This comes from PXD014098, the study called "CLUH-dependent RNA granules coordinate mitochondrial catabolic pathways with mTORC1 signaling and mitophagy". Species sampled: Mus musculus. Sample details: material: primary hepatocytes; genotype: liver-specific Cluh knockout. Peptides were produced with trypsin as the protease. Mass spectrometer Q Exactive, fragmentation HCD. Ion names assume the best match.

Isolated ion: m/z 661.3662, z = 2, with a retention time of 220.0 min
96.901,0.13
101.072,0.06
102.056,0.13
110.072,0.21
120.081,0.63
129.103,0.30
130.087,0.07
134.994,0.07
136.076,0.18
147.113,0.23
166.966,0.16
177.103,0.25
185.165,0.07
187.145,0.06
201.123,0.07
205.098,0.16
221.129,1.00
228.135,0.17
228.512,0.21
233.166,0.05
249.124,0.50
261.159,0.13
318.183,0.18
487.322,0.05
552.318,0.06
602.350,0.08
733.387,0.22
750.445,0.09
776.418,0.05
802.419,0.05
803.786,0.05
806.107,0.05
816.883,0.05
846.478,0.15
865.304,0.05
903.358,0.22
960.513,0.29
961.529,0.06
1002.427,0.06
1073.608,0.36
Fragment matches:
m/z 147.113: y1
m/z 261.159: y2
m/z 487.322: y4
m/z 602.350: y5
m/z 733.387: y6
m/z 846.478: y7
m/z 960.513: y8
m/z 1073.608: y9
m/z 249.124: b2
m/z 129.103: y1-H2O
m/z 130.087: y1-NH3
m/z 221.129: a2
m/z 228.135: internal LN
m/z 120.081: F immonium
Interpretation: TFLNLMDLLNK [firm]
Modifications: none | Formula: C60H100N14O17S | Calculated monoisotopic mass: 1320.7112 Da | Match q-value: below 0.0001 | Observed mass: 1320.718 Da | Residues whose order the peaks leave open: T1-F2